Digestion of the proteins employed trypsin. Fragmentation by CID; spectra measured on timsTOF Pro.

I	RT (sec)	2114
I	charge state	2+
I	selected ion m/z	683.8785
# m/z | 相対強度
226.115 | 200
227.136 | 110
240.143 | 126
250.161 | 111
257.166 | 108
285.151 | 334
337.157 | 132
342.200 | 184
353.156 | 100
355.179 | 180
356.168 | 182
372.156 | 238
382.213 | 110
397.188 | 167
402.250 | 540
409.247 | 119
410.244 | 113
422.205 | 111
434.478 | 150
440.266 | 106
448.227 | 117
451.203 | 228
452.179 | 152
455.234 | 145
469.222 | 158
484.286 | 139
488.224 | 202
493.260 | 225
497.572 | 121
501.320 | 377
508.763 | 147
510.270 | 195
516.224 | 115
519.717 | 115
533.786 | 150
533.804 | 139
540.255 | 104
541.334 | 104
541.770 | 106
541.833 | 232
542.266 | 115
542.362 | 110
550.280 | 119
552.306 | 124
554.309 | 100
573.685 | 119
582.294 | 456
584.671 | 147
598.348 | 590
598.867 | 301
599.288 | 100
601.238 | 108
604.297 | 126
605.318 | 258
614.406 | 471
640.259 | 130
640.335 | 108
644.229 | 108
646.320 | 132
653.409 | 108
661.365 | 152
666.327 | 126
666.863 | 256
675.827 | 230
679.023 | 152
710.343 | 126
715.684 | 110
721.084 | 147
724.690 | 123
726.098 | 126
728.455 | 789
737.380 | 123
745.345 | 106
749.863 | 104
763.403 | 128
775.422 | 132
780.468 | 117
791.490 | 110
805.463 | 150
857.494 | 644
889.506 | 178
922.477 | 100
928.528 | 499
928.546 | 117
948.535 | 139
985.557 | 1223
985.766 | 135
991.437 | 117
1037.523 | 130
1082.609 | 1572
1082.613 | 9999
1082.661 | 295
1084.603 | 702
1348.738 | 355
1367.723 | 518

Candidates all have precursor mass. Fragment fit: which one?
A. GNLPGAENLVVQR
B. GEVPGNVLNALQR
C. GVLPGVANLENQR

The answer is A, GNLPGAENLVVQR. Matched b and y ions stand at 11 for A, 0 for B and 0 for C.

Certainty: 0.99
Annotated peaks:
- y10+, 1082.609
- y9+, 985.557
- y6+, 728.455
- y7+, 857.494
- y11++, 598.348
- y3+, 402.250
- y8+, 928.528
- y5+, 614.406
- internal PGAENL, 582.294
- y4+, 501.320
- internal GAEN, 372.156
- b6+, 510.270
- y4-NH3+, 484.286
- b5-NH3+, 422.205
- b4+, 382.213
- a3+, 257.166